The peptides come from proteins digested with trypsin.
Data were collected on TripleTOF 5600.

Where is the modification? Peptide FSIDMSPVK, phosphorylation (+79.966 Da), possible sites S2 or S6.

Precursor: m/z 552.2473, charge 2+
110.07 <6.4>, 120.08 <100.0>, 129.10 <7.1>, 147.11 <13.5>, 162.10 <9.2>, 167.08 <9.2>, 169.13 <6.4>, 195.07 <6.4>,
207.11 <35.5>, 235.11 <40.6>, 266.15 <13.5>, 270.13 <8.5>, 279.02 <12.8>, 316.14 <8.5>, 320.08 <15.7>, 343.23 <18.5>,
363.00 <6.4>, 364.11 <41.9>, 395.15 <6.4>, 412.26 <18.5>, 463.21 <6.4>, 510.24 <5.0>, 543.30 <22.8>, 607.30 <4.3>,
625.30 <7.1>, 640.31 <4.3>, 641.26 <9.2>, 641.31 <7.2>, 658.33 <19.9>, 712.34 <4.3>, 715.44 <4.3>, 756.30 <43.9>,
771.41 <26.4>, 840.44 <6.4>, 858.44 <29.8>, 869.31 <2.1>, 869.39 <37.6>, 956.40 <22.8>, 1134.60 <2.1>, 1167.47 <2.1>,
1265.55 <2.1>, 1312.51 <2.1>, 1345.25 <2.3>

S6 bears the modification, and the peptide is FSIDMS(+79.97)PVK. What is seen for b2 at 235.11, y6 at 756.30 and y7 at 869.39 fits S6 and does not fit S2.

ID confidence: confident
Peak annotations:
ion	m/z
y1	147.11
y3	343.23
y4	510.24
y5	641.26
y6	756.30
y7	869.39
y8	956.40
b2	235.11
b4	463.21
y4-H3PO4	412.26
y5-H3PO4	543.30
y6-H3PO4	658.33
y7-H3PO4	771.41
y8-H3PO4	858.44
a2	207.11